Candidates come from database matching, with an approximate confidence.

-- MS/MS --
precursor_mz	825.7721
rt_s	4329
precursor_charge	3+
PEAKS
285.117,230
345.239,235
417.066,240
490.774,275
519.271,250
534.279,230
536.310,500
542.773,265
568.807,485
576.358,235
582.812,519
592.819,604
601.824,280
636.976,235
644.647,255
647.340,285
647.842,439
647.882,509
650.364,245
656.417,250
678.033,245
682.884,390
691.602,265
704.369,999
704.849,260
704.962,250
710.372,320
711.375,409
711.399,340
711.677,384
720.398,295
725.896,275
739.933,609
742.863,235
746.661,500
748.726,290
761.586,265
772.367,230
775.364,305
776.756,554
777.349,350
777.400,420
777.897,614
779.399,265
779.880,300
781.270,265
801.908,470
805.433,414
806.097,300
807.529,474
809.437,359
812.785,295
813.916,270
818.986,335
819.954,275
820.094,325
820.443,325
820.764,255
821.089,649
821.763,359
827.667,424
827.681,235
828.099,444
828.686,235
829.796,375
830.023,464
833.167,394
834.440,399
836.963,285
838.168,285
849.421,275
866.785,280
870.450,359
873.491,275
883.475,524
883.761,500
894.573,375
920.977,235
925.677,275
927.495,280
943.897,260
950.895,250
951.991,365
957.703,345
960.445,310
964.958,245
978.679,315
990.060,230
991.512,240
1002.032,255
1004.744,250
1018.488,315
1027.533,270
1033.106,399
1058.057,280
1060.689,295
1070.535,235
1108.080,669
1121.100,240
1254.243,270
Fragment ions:
536.310: y4
710.372: y6
809.437: y7
582.812: b11(2+)
777.400: b14(2+)
883.475: b16(2+)
1108.080: b20(2+)
647.340: y11-H2O(2+)
647.842: y11-NH3(2+)
725.896: y13-NH3(2+)
820.094: p-NH3(3+)
777.897: b14(2+)+i
Putative IDs:
1) LGHSHLSYLGVQNFLVSSFKLE (prob. 90%)
Modified residues: none; Molecular formula: C115H175N29O32; Error: -0.5 ppm; Share of listed intensity explained: 15%; Bond coverage: 6 of 21; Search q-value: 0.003; Taxon: Bos taurus; Measured neutral mass: 2474.294 Da; Order not fixed by the main ion series: L1-V11, Q12-F14, F19-K20, L21-E22

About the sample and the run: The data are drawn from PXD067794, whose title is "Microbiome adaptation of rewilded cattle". The specimen is from Bos taurus. Experimental condition: material: feces; setting: rewilded free-ranging herd, forest and coastal foraging; extract: microbial cell protein, in-gel tryptic digest. The proteins had been digested by trypsin. The instrument in this experiment was timsTOF Pro.